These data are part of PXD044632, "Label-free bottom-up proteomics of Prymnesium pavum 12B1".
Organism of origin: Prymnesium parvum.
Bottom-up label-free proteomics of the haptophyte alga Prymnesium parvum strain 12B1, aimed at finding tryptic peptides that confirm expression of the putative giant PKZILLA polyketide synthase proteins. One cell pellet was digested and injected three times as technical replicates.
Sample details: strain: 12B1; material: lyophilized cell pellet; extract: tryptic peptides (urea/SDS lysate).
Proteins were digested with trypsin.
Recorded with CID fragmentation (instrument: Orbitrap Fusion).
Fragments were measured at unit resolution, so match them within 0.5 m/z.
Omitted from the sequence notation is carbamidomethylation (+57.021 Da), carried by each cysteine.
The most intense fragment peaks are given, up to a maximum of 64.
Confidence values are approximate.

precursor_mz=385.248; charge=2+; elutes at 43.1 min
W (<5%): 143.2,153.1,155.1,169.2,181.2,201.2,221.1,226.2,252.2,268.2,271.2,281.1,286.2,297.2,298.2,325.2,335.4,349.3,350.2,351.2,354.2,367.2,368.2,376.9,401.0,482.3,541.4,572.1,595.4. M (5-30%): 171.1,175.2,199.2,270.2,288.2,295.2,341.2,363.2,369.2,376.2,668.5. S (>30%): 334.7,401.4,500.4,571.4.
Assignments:
175.2,y1
288.2,y2
401.4,y3
500.4,y4
571.4,y5
286.2,y5^2
668.5,y6
334.7,y6^2
199.2,b2
270.2,b3
369.2,b4
482.3,b5
595.4,b6
181.2,b2-H2O
252.2,b3-H2O
351.2,b4-H2O
171.1,a2
341.2,a4
376.2,prec-H2O^2
Interpretation: TPAVILR - 99%
Chemical formula: C35H64N10O9; Theoretical neutral mass: 768.4858 Da; Intensity explained: 88%; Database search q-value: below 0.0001; Protein: Glycine cleavage system P protein (AB1Y20_017002, A0AB34I7M3); Position in protein: 106-112; Protein's organism: Prymnesium parvum; Precursor neutral mass: 768.481 Da